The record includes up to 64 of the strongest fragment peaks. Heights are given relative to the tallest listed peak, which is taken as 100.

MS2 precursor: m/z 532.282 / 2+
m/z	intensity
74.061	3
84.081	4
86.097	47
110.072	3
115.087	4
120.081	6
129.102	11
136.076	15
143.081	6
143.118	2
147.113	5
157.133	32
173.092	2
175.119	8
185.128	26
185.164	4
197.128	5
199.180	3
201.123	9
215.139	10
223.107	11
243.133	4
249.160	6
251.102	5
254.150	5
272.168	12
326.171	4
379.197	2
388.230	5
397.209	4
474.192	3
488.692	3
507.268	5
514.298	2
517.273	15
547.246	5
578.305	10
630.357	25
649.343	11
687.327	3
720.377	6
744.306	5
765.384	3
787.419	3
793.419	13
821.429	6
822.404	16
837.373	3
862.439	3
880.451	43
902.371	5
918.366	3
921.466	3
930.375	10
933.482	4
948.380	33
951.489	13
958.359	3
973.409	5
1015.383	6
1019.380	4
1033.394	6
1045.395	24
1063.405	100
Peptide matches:
  ELTAAAFANR | 99%
Modifications: none
Theoretical neutral mass: 1062.5458 Da
Neutral mass: 1062.549 Da
Peak assignments:
y1: 175.119
y4: 507.268
y5: 578.305
y6: 649.343
y7: 720.377
y8: 821.429
b2: 243.133
b3-18: 326.171
b4-18: 397.209
a2: 215.139
T immonium: 74.061
L/I immonium: 86.097
F immonium: 120.081

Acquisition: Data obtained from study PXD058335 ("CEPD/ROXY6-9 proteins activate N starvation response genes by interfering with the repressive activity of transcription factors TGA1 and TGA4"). The sample was obtained from Arabidopsis thaliana. The digestion used trypsin. Spectra from Q Exactive HF. Note that fragments of known charge are reported as if singly charged.